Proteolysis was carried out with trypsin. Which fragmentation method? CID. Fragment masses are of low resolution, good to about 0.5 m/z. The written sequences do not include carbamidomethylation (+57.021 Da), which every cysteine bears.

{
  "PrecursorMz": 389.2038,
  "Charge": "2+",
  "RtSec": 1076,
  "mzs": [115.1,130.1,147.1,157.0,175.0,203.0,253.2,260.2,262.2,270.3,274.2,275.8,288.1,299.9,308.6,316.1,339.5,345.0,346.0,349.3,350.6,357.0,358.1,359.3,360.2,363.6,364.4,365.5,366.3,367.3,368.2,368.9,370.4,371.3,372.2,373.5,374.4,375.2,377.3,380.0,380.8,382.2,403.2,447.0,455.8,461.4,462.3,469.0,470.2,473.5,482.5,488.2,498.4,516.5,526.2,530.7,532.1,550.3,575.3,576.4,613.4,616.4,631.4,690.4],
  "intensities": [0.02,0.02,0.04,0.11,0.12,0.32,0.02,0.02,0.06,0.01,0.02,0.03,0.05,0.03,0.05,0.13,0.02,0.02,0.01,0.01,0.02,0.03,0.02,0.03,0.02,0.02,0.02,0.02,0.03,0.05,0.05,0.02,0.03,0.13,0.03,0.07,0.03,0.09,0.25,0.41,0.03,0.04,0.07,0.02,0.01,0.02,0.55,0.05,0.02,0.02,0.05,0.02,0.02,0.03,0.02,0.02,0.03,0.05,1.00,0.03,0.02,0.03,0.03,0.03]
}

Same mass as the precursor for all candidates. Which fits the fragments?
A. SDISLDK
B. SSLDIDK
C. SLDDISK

The answer is A. Counting the matched b and y ions gives 13 for A, 10 for B and 6 for C.

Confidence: 0.99
Assignments: 147.1 y1, 262.2 y2, 375.2 y3, 462.3 y4, 575.3 y5, 690.4 y6, 203.0 b2, 316.1 b3, 403.2 b4, 631.4 b6, 130.1 y1-NH3, 175.0 a2, 288.1 a3, 380.0 prec-H2O^2+, 576.4 y5 13C